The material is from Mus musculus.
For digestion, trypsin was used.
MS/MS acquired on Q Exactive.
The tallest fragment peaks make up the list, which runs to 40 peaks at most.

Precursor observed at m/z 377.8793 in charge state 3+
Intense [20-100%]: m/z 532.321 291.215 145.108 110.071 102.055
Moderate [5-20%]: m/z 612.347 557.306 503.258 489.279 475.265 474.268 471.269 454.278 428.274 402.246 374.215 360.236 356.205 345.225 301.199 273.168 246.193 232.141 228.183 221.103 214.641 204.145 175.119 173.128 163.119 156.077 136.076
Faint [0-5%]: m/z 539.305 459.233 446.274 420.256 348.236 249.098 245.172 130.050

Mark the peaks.
102.055: immonium E, 110.071: immonium H, 145.108: tag ion, 204.145: a1, 214.641: y2 2+, 232.141: b1, 291.215: y1, 345.225: b2, 428.274: y2, 446.274: a3, 474.268: b3, 539.305: y3-H2O

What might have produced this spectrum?
(+144.10)-SLETEHK(+144.10) (99%)

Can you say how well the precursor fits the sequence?
Calculated m/z 377.8798 implies an error of -1.3 ppm.

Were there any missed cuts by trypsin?
No, none.

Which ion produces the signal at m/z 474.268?
Assignment for m/z 474.268: b3, i.e. the first 3 residues (SLE), charge 1+.